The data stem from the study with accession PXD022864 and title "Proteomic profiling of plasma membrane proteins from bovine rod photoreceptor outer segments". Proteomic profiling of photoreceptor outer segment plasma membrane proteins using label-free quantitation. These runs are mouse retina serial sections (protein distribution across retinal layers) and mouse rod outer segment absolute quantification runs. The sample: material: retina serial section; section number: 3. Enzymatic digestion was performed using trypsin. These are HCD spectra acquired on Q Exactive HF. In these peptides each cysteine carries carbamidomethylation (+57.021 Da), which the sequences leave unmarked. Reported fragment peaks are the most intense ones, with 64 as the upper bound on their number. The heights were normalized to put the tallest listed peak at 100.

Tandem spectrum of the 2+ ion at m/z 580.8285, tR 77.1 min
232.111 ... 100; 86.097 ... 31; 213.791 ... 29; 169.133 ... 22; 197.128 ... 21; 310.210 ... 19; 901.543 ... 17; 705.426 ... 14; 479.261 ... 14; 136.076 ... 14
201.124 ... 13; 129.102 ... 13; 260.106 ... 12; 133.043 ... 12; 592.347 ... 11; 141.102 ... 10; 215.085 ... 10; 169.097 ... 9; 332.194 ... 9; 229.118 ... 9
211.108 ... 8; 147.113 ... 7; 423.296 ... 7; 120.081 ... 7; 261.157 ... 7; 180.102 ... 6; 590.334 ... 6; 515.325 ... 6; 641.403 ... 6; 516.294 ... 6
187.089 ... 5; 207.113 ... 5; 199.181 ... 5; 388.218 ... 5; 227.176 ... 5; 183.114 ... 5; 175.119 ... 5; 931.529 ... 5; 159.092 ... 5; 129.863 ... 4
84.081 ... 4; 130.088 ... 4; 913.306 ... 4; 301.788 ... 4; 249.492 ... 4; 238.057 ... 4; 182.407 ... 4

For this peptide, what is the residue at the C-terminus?
Lysine (K)

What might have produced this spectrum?
CVPVLIFANK
Probability correct: 99%

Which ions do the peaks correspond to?
147.113,y1+
261.157,y2+
332.194,y3+
479.261,y4+
592.347,y5+
705.426,y6+
901.543,y8+
260.106,b2+
129.102,y1-H2O+
130.088,y1-NH3+
133.043,a1+
232.111,a2+
169.133,internal-VP-CO
197.128,internal-VP
199.181,internal-LI-CO
227.176,internal-LI
423.296,internal-PVLI
641.403,internal-PVLIFA
84.081,imm(K-NH3)
86.097,imm(L/I)
120.081,imm(F)